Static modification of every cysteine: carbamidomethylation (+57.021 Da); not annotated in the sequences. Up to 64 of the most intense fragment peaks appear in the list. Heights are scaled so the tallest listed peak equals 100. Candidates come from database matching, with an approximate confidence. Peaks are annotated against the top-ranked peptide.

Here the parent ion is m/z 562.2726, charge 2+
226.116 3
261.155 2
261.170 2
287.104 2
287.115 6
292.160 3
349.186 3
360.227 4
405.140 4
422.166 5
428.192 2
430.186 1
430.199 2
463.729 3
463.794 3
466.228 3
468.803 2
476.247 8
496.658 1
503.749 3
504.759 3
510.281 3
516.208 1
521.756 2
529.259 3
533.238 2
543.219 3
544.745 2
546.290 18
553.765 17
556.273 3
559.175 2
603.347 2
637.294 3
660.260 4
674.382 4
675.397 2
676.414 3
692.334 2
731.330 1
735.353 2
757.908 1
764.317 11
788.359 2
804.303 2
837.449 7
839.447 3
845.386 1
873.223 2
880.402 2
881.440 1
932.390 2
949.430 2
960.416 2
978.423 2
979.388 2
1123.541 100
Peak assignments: y2 +NK = 261.155, y3 +V = 360.227, y5 +GE = 546.290, y6 +K = 674.382, y7 +Y = 837.449, y8^2 +N = 476.247, y9^2 +G = 504.759, b3 +DGN = 287.104, b7 = 764.317, y5-NH3 = 529.259, b8-H2O = 845.386, b9-NH3 = 960.416, parent-NH3^2 = 553.765, parent = 1123.541, YKG internal = 349.186
ID: DGNYKGEVNK
Confidence: 99%
Modified residues: none
Chemical formula: C47H74N14O18
Precursor mass error: +0.1 ppm
Bonds covered: 7 of 9
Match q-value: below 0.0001
Species: Brucella abortus
Neutral mass: 1122.531 Da

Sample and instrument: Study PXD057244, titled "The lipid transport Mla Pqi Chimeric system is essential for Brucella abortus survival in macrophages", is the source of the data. Organism(s): Brucella abortus. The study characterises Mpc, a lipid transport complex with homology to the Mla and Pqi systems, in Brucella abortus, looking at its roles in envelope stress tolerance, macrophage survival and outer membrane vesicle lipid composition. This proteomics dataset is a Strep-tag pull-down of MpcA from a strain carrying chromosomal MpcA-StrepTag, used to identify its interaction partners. Sample conditions: material: cell lysate; extract: Strep-tag affinity pull-down of MpcA (MagStrep XT beads). Cleavage enzyme: trypsin. Run on timsTOF Pro.